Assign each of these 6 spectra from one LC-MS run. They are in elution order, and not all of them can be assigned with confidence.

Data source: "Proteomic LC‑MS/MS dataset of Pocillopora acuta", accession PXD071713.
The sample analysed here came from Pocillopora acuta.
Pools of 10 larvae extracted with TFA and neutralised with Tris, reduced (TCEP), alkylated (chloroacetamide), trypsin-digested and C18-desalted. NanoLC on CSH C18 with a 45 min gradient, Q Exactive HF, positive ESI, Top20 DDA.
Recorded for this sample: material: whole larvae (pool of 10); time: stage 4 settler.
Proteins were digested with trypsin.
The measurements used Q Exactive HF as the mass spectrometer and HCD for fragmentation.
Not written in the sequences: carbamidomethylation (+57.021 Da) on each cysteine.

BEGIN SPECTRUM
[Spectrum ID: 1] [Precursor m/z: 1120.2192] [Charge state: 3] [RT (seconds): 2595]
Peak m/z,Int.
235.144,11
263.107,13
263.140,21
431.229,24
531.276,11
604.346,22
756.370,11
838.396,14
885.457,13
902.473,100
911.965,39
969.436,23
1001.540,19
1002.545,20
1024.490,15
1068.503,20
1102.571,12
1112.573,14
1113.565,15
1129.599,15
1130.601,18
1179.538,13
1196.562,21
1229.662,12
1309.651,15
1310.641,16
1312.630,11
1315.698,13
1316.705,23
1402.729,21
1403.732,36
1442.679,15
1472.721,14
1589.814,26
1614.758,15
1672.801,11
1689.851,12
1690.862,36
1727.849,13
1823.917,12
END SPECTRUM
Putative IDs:
#1 KLYNTISNGKYPSWTMYIQVMTFDQAEK as its M+2 isotope	90%
Modified residues: none | Matched intensity: 26% | Bonds covered: 9 of 27 | Observed mass: 3357.636 Da (M+2 peak)
Peak assignments: {"y7": 838.396, "y8": 969.436, "b17²⁺": 1024.490, "y9": 1068.503, "b10-NH3": 1102.571, "precursor-H2O³⁺": 1113.565, "y10-NH3": 1179.538, "y10": 1196.562, "y11": 1309.651, "b22²⁺": 1310.641, "y22²⁺": 1312.630, "y12": 1472.721, "y27²⁺": 1614.758}

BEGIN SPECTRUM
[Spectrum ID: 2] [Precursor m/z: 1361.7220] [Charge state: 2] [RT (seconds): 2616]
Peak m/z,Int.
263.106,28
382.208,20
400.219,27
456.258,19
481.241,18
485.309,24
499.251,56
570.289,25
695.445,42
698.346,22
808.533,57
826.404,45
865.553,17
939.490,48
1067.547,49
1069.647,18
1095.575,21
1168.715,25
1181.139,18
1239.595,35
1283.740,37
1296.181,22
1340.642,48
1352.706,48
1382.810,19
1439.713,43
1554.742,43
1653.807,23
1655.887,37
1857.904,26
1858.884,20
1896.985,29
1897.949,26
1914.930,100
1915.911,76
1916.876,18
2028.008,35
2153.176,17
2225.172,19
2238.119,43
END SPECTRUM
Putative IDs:
#1 IKVGSPLIGGFVDVTGDLQGAQAHTEL	75%
Observed mass: 2721.429 Da
Peak assignments: {"y4-H2O": 481.241, "b5": 485.309, "y4": 499.251, "y5": 570.289, "b7": 695.445, "y6": 698.346, "b8": 808.533, "y8": 826.404, "b9": 865.553, "y10": 1067.547, "b11": 1069.647, "b12": 1168.715, "b24²⁺": 1181.139, "y12": 1239.595, "b13": 1283.740, "b26²⁺": 1296.181, "y13": 1340.642, "precursor-H2O²⁺": 1352.706, "b14": 1382.810, "y14": 1439.713, "y15": 1554.742, "y16": 1653.807, "b17": 1655.887, "y18": 1857.904, "y19": 1914.930, "y20": 2028.008, "b22": 2153.176, "y22": 2238.119}

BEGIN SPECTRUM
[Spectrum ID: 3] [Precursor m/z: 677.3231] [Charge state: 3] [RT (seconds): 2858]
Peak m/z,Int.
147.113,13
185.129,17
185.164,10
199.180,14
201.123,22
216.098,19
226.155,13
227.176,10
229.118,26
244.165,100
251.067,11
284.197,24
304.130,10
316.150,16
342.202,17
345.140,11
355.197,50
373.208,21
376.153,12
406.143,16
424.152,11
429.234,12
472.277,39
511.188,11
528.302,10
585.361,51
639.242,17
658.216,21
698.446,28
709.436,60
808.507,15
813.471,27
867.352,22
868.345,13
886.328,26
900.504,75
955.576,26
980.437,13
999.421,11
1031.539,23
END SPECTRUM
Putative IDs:
#1 SMEYM[Oxidation]IDLMSDIIVEPK	95%
#2 SM[Oxidation]EYMIDLMSDIIVEPK	5%
Modified residues: oxidation on M5 | Matched intensity: 70% | Bonds covered: 12 of 16 | Observed mass: 2028.947 Da
Peak assignments (best match): {"y1": 147.113, "int(II-CO)": 199.180, "int(ID-CO)": 201.123, "y2-H2O": 226.155, "int(II)": 227.176, "int(ID)": 229.118, "y2": 244.165, "int(SDI)": 316.150, "int(IDL)": 342.202, "y3-H2O": 355.197, "y3": 373.208, "int(M[Oxidation]ID)": 376.153, "int(MEY-H2O)": 406.143, "int(MEY)": 424.152, "int(SDII)": 429.234, "y4": 472.277, "b4": 511.188, "y5": 585.361, "b5": 658.216, "y6": 698.446, "y7": 813.471, "b7": 886.328, "y8": 900.504, "b8": 999.421, "y9": 1031.539}

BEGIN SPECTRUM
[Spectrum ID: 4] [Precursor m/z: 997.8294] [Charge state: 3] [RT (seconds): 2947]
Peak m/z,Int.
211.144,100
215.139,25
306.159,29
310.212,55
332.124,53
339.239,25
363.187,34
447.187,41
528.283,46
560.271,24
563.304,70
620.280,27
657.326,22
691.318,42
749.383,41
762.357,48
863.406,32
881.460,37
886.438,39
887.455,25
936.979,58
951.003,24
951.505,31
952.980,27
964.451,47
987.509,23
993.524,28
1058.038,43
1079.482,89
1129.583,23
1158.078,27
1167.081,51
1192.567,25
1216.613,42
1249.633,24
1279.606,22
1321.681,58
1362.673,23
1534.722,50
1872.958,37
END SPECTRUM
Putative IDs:
#1 DSFPLVW[Dioxidation]ELPLKGDSFELHWSITDK	90%
Modified residues: dioxidation on W7 | Matched intensity: 66% | Bonds covered: 13 of 24 | Observed mass: 2990.466 Da
Peak assignments: {"int(PL)": 211.144, "int(IT)": 215.139, "int(PLV)": 310.212, "b3-H2O": 332.124, "int(PLK)": 339.239, "y3": 363.187, "b4": 447.187, "int(PLVW[Dioxidation])": 528.283, "b5": 560.271, "y5": 563.304, "int(PLVW[Dioxidation]E)": 657.326, "y6": 749.383, "y22³⁺": 881.460, "y7": 886.438, "y16²⁺": 936.979, "y17²⁺": 993.524, "y18²⁺": 1058.038, "y19-H2O²⁺": 1158.078, "y19²⁺": 1167.081, "y20²⁺": 1216.613, "y22²⁺": 1321.681, "y11": 1362.673, "y13": 1534.722, "y16": 1872.958}

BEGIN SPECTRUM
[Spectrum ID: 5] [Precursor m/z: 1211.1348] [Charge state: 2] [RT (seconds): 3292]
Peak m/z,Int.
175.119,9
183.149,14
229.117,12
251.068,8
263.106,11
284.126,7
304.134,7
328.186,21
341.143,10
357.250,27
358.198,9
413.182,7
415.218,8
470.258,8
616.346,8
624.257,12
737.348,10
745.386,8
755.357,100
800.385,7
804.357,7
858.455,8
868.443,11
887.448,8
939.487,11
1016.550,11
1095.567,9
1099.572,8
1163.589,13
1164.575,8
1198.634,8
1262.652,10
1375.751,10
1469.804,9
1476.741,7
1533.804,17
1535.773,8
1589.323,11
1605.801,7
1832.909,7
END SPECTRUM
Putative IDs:
#1 IDVLFNNAGTLVM[Oxidation]SALECVPIK as its M+1 isotope	98%
Modified residues: oxidation on M13 | Matched intensity: 33% | Bonds covered: 11 of 21 | Observed mass: 2420.255 Da (M+1 peak)
Peak assignments: {"b2": 229.117, "b3": 328.186, "y3": 357.250, "y5": 616.346, "y6": 745.386, "b8": 887.448, "y9": 1016.550, "y10": 1163.589, "y11": 1262.652, "y12": 1375.751, "y14-CH4SO": 1469.804, "y14": 1533.804, "y17": 1832.909}

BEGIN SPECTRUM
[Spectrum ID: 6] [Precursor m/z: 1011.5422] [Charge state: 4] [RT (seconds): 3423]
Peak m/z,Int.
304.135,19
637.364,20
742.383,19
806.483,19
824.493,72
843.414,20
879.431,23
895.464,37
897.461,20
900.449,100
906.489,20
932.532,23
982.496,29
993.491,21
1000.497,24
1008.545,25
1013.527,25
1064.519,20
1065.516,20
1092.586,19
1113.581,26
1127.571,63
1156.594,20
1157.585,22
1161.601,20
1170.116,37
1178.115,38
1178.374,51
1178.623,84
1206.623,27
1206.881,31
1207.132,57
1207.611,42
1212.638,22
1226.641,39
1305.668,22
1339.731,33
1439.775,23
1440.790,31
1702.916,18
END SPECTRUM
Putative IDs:
#1 ESGKPILVPLTSSMYVPGTLENTTSVLVNIGTGYFVEK as its M+2 isotope	90%
Modified residues: none | Matched intensity: 40% | Bonds covered: 11 of 37 | Observed mass: 4042.140 Da (M+2 peak)
Peak assignments: {"y6": 742.383, "b8-H2O": 806.483, "b8": 824.493, "y7": 843.414, "y8": 900.449, "y9": 1013.527, "y10": 1127.571, "b22²⁺": 1157.585, "y22-NH3²⁺": 1161.601, "y22²⁺": 1170.116, "y11": 1226.641, "y12": 1339.731, "b14": 1440.790, "b16": 1702.916}